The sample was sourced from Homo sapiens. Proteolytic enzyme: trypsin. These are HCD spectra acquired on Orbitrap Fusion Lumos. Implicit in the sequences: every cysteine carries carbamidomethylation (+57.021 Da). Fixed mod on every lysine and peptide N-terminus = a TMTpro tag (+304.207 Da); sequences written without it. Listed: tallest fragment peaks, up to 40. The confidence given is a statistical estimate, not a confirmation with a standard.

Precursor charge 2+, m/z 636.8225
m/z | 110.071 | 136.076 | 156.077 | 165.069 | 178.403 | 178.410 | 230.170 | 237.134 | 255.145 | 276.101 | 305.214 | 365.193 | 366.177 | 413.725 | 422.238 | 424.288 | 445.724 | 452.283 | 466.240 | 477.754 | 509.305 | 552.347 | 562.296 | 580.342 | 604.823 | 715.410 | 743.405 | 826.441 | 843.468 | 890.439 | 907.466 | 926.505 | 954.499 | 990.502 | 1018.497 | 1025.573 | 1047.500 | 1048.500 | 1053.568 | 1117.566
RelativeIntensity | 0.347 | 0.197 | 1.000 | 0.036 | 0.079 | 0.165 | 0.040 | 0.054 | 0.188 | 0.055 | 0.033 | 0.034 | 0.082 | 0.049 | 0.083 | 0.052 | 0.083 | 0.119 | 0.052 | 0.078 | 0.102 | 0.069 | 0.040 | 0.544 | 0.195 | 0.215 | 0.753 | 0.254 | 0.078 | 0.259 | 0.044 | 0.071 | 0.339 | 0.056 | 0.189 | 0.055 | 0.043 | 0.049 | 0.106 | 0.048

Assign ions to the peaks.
{"y1": 156.077, "b4": 743.405, "b3": 580.342, "immonium H": 110.071, "b6-CH4SO": 954.499, "b5": 890.439, "b5-CH4SO": 826.441, "a4": 715.410, "immonium Y": 136.076, "parent-CH4SO 2+": 604.823, "b6": 1018.497, "y2": 255.145, "b1": 452.283, "b7-CH4SO": 1053.568, "b2": 509.305, "y3-NH3": 366.177, "a3": 552.347, "a6": 990.502, "int M(ox)Q": 276.101, "y2-H2O": 237.134, "a1": 424.288, "y4-CH4SO": 466.240, "b7": 1117.566, "y3-H2O": 365.193, "cleaved tag": 305.214}

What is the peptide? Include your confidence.
1) FGAYM(ox)QVH, 99%

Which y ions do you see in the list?
y1 and y2.

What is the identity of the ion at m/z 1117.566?
That's b7 at m/z 1117.566, in other words the first 7 residues (FGAYMQV), charge 1+.

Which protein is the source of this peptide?
D-aminoacyl-tRNA deacylase 1 (DTD1, Q8TEA8), residues 127 to 134.